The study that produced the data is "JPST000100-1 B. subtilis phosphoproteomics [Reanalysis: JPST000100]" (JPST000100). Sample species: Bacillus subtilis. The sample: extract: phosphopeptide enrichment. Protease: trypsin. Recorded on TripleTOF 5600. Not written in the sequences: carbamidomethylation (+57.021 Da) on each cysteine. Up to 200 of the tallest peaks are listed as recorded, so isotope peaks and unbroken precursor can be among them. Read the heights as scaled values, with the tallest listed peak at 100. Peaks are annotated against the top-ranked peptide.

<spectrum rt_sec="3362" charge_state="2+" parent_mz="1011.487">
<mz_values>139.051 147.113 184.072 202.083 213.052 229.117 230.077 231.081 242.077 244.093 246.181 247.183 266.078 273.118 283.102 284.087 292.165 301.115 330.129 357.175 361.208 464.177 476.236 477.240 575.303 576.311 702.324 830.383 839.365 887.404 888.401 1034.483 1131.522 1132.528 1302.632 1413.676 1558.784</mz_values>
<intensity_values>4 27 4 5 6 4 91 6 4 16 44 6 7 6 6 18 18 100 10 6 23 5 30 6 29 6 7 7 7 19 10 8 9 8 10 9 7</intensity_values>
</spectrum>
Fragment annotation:
* 147.113 = y1
* 202.083 = a2
* 213.052 = b2-17
* 229.117 = LD internal
* 230.077 = b2
* 231.081 = b2 M+1
* 244.093 = DQ internal
* 246.181 = y2
* 247.183 = y2 M+1
* 273.118 = a3
* 283.102 = b3-18
* 284.087 = b3-17
* 292.165 = YK internal
* 301.115 = b3
* 330.129 = VDD internal
* 357.175 = LDQ internal
* 361.208 = y3
* 464.177 = b4
* 476.236 = y4
* 477.240 = y4 M+1
* 575.303 = y5
* 576.311 = y5 M+1
* 702.324 = b6-18
* 1302.632 = y11
* 1413.676 = y12-17
* 1558.784 = y13
Peptide call: NDAYKQEELDQIVDDVK (prob. 99%)
Modified residues: none
Chemical formula: C86H136N22O34
Bond coverage: 9 of 16
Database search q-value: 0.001
Protein match: L-lactate dehydrogenase (ldh, P13714)
Taxon: Bacillus subtilis
Order not shown by the fragments: N1-D2, K5-Q6, E7-I12